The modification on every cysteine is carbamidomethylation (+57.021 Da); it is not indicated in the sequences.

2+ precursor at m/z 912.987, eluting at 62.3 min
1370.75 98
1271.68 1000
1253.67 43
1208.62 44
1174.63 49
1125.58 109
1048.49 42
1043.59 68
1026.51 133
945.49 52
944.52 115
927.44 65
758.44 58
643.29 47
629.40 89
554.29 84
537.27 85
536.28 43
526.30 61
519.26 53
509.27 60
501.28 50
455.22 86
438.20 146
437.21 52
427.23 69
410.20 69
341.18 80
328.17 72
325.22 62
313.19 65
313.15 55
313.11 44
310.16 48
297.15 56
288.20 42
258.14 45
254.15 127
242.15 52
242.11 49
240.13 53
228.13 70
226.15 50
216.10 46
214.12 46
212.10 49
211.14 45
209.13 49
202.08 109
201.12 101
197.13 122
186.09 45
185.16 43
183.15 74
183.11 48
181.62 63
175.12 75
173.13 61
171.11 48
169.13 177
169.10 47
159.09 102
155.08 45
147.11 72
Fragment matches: 147.11 (y1), 629.40 (y6), 758.44 (y7), 944.52 (y8), 1043.59 (y9), 1174.63 (y10), 1271.68 (y11), 1370.75 (y12), 202.08 (b2), 455.22 (b5), 554.29 (b6), 1253.67 (y11-H2O), 437.21 (b5-H2O), 438.20 (b5-NH3), 536.28 (b6-H2O), 537.27 (b6-NH3), 427.23 (a5), 526.30 (a6), 155.08 (internal GP), 169.13 (internal PV-CO), 171.11 (internal GL), 197.13 (internal PV), 214.12 (internal NV), 228.13 (internal LN), 242.11 (internal SGP), 254.15 (internal GPV), 313.19 (internal NVV), 328.17 (internal VPM), 341.18 (internal SGPV), 643.29 (internal PMVWE), 159.09 (imm(W))
Ranking:
1) NSGPVVPMVWEGLNVVK (confidence 99%)
Formula: C83H133N21O23S
Calculated monoisotopic mass: 1823.9604 Da
Bonds covered: 9 of 16
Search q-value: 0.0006
Source protein: Nucleoside diphosphate kinase (awd, P08879)
Location: 70-86
Protein's organism: Drosophila melanogaster
Peptide ends: one end was not made by the enzyme

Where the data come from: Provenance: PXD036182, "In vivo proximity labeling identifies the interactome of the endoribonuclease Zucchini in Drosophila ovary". This sample is of Drosophila melanogaster origin. Sample details: material: ovary; genotype: transgenic Zucchini-TurboID; treatment: bait: Zucchini-TurboID; extract: streptavidin-enriched biotinylated peptides. The peptides result from digestion with trypsin. Fragmentation by HCD; spectra measured on Orbitrap Eclipse.